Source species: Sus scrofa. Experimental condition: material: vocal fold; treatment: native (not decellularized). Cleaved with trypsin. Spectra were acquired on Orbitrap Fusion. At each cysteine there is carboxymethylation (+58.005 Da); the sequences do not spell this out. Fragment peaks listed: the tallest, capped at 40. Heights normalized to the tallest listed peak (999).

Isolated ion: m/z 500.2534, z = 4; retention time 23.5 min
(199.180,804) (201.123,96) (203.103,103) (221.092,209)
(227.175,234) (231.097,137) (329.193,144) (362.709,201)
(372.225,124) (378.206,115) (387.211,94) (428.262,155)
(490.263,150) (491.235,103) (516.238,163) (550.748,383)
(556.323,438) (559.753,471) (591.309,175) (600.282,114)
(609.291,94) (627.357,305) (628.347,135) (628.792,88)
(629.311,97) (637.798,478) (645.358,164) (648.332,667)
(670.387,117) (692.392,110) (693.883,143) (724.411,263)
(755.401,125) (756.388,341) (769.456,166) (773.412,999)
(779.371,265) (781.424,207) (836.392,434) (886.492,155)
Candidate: HGN(+0.98)RGEPGPAGSVGPAGAVGPR
Reliability: 0.75
Other candidates: anything else (0.25)
Peak assignments:
y3 329.193
y4 428.262
y6 556.323
y7 627.357
y8 724.411
y8++ 362.709
y9 781.424
b11++ 516.238
b12++ 559.753
b13++ 609.291
b14++ 637.798
b12-H2O++ 550.748
b13-H2O++ 600.282
b14-H2O++ 628.792